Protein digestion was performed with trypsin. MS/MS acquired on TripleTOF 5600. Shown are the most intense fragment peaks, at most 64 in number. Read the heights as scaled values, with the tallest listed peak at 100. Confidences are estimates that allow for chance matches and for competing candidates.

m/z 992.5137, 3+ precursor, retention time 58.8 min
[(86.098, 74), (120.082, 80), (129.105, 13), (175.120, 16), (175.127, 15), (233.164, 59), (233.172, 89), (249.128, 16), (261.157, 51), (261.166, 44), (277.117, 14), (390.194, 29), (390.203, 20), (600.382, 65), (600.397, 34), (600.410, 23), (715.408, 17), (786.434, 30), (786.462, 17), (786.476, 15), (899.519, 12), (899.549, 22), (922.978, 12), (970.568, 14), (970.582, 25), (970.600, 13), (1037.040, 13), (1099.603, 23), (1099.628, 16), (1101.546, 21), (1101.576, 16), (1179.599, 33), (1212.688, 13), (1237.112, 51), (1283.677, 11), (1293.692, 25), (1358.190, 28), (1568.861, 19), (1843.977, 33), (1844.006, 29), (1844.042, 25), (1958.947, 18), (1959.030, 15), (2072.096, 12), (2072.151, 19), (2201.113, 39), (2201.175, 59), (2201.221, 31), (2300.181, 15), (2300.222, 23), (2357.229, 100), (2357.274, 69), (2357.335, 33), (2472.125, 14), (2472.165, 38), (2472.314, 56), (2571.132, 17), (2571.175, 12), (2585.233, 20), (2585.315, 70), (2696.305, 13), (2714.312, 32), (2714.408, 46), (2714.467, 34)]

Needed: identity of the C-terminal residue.
Arginine (R).

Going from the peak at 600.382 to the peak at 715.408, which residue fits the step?
The peaks are 115.026 apart, matching aspartate (D) with residue mass 115.027.

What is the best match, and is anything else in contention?
LFELDGVELDFEREALEAIADQAILR, secure

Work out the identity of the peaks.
{"immonium F": 120.082, "immonium L/I": 86.098, "y5": 600.382, "a2": 233.164, "b2": 261.157, "y22^2": 1237.112, "y21^2": 1179.599, "y7": 786.434, "y24^2": 1358.190, "y23^2": 1293.692, "y10": 1099.603, "b3": 390.203, "y14": 1568.861, "y6": 715.408, "y19^2": 1101.576, "y1": 175.120, "y9": 970.568, "y18^2": 1037.040, "y11": 1212.688, "y8": 899.519, "y16^2": 922.978}

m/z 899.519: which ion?
m/z 899.519 = y8; the last 8 residues (IADQAILR), charge 1+.

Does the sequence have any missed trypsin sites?
Missed after R13; count 1.

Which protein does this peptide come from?
ATP-dependent Clp protease ATP-binding subunit ClpX (clpX, A0ABM9GT83), residues 341 to 366.

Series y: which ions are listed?
y1, y5, y6, y7, y8, y9, y10, y11, y14, y16, y18, y19, y21, y22, y23 and y24.